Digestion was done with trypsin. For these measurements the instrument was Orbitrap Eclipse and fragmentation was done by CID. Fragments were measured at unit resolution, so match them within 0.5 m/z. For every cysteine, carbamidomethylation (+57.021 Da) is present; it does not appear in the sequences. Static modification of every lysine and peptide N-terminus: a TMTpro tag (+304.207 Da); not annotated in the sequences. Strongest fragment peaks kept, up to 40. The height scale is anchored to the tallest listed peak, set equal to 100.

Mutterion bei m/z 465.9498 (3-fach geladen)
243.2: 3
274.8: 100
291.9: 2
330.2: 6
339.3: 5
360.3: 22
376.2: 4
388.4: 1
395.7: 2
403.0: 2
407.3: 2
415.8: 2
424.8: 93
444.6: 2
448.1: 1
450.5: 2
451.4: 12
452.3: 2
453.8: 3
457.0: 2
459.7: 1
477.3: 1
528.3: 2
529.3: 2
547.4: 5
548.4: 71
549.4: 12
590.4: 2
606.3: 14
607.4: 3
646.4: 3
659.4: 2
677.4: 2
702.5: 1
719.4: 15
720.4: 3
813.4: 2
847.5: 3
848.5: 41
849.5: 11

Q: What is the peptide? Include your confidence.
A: TAEIEPK - 98%

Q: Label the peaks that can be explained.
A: 274.8 = y2²⁺; 339.3 = y3²⁺; 360.3 = b4²⁺; 415.8 = b5-H2O²⁺; 424.8 = b5²⁺; 451.4 = y1; 452.3 = y1+i; 548.4 = y2; 549.4 = y2+i; 606.3 = b3; 607.4 = b3+i; 719.4 = b4; 720.4 = b4+i; 848.5 = b5; 849.5 = b5+i

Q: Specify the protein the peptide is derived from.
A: Basal cell adhesion molecule (BCAM, P50895), residues 452 to 458.